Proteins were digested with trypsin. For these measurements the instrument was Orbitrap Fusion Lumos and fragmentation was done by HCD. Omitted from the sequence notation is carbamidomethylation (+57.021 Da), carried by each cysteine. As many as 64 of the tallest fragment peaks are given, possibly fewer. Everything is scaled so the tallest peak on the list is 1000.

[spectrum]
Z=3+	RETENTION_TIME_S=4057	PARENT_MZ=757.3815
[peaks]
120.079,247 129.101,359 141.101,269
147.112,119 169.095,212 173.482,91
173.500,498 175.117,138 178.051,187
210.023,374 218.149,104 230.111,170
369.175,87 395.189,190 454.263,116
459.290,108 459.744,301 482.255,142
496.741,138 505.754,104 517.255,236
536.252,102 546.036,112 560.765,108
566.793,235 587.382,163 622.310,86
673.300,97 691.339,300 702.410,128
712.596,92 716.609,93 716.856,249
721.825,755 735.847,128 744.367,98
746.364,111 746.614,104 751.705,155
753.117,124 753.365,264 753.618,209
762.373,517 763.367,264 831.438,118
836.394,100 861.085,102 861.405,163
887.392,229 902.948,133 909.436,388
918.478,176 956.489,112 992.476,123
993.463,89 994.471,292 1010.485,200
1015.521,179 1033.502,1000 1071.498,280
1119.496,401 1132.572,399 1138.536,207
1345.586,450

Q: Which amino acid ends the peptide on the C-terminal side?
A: Lysine (K).

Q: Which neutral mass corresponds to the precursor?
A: The m/z less the proton mass (1.00728), all multiplied by 3, is 2269.123 Da.

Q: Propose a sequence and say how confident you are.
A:
* KTCTTVAFTQVN[Deamidated]SEDKGALAK - 99%

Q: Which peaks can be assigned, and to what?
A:
* 120.079 = imm(F)
* 129.101 = y1-H2O
* 147.112 = y1
* 218.149 = y2
* 230.111 = internal-TQ
* 459.290 = y5
* 459.744 = y9^2
* 496.741 = b9-H2O^2
* 505.754 = b9^2
* 517.255 = y10^2
* 560.765 = b10-H2O^2
* 566.793 = y11^2
* 587.382 = y6
* 622.310 = y12-NH3^2
* 691.339 = b6
* 702.410 = y7
* 744.367 = b7-H2O
* 746.364 = y14-NH3^2
* 751.705 = precursor-NH3^3
* 762.373 = b7
* 831.438 = y8
* 909.436 = b8
* 918.478 = y9
* 992.476 = b9-H2O
* 993.463 = b9-NH3
* 1010.485 = b9
* 1033.502 = y10
* 1071.498 = y20^2
* 1132.572 = y11
* 1138.536 = b10

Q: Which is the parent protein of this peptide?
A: Large ribosomal subunit protein eL8 (Rpl7a, P12970), residues 197 to 217.

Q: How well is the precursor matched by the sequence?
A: The theoretical m/z is 757.3826, which gives an error of -1.5 ppm.

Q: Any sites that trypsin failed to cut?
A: Yes; the enzyme missed 2, after K1 and K16.

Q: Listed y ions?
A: y1, y2, y5, y6, y7, y8, y9, y10, y11 and y20.